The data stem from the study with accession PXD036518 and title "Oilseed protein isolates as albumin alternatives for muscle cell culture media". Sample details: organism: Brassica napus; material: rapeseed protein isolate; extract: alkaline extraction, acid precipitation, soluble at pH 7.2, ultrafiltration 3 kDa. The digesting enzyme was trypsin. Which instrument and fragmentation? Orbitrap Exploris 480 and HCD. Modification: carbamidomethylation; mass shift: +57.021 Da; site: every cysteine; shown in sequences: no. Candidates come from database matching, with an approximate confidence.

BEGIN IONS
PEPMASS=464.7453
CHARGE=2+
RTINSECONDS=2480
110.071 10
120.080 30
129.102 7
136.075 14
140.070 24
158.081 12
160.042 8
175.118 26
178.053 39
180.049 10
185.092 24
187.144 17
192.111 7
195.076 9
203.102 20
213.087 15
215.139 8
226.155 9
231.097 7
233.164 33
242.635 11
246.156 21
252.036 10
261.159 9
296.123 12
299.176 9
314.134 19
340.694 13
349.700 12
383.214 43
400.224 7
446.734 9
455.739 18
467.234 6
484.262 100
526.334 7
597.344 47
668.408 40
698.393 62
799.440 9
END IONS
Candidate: ETTLTHAR
Confidence: 0.99
PTMs: none | Calculated mass: 927.4774 Da | Precursor error: -1.4 ppm | Explained intensity: 61% | Backbone bonds with an ion: 7 of 7 | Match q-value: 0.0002
What each peak is: 484.262 -> y4 | 698.393 -> y6 | 597.344 -> y5 | 383.214 -> y3 | 175.118 -> y1 | 246.156 -> y2 | 203.102 -> a2 | 314.134 -> b3-H2O | 455.739 -> p-H2O²⁺ | 187.144 -> internal-TL-CO | 213.087 -> b2-H2O | 340.694 -> y6-H2O²⁺ | 349.700 -> y6²⁺ | 242.635 -> y4²⁺ | 110.071 -> H immonium | 299.176 -> y5²⁺ | 799.440 -> y7 | 215.139 -> internal-TL | 231.097 -> b2 | 400.224 -> y7²⁺ | 467.234 -> y4-NH3